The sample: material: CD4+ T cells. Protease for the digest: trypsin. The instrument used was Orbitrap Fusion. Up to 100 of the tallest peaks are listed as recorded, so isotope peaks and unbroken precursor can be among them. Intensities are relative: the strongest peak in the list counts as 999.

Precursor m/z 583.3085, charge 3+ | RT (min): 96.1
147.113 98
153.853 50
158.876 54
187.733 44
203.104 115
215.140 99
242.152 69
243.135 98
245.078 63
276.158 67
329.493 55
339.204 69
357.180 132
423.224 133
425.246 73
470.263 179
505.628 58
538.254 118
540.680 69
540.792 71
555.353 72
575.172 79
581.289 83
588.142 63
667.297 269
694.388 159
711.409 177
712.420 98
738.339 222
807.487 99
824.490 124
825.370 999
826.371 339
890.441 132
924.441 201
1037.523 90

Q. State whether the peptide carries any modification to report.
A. None to report.

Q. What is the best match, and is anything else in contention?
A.
1. LENLLQLVSAEDFEK (firm, 99%)

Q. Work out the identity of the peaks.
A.
| m/z | ion |
|---|---|
| 825.370 | y7 |
| 826.371 | y7 isotope |
| 667.297 | y5 |
| 738.339 | y6 |
| 924.441 | y8 |
| 470.263 | b4 |
| 711.409 | b6 |
| 694.388 | b6-NH3 |
| 423.224 | y3 |
| 357.180 | b3 |
| 824.490 | b7 |
| 538.254 | y4 |
| 215.140 | a2 |
| 147.113 | y1 |
| 243.135 | b2 |
| 1037.523 | y9 |
| 242.152 | int LQ |
| 276.158 | y2 |
| 245.078 | int ED |

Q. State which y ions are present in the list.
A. y1, y2, y3, y4, y5, y6, y7, y8 and y9.

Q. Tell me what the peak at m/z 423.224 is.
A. Peak at m/z 423.224, assigned y3: the last 3 residues (FEK), charge 1+.